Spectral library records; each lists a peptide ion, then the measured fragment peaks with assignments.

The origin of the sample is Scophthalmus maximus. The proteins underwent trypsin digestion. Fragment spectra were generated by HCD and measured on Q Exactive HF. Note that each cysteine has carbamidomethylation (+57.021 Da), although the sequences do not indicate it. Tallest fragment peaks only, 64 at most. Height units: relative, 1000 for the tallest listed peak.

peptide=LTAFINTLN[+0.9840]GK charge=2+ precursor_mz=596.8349
pk 120.081 1000 [Imm-F]
pk 129.102 403 [y1-H2O+]
pk 136.076 101
pk 142.123 115
pk 147.113 130 [y1+]
pk 155.118 124
pk 173.092 109
pk 173.129 163
pk 175.119 198
pk 177.102 105
pk 183.113 139
pk 187.144 667 [a2+]
pk 197.129 325 [b2-H2O+]
pk 200.139 840
pk 201.122 142
pk 202.083 87
pk 204.134 120 [y2+]
pk 205.097 466
pk 215.139 376 [b2+]
pk 228.134 231
pk 230.078 204
pk 245.077 100
pk 268.166 275 [b3-H2O+]
pk 276.132 102
pk 304.163 139
pk 315.165 97 [y6-H2O++]
pk 319.162 218 [y3+]
pk 332.111 96
pk 363.187 160
pk 377.136 97
pk 432.248 89 [y4+]
pk 462.258 123
pk 533.295 111 [y5+]
pk 575.343 156
pk 588.320 94 [parent-NH3++]
pk 602.326 277
pk 643.340 514 [b6-NH3+]
pk 647.335 298 [y6+]
pk 672.835 201
pk 673.336 418
pk 703.410 401
pk 704.387 412
pk 729.378 116
pk 729.879 306
pk 760.420 344 [y7+]
pk 763.411 159
pk 764.414 261
pk 765.393 179
pk 771.427 210
pk 779.904 160
pk 780.402 583
pk 816.495 199
pk 817.468 350
pk 900.486 157
pk 907.489 344 [y8+]
pk 918.516 355
pk 963.558 118
pk 964.521 158
pk 978.527 550 [y9+]
pk 989.550 205
pk 1007.513 123
pk 1046.578 298
pk 1079.568 201 [y10+]
pk 1129.593 88
Confidence in the match: 0.99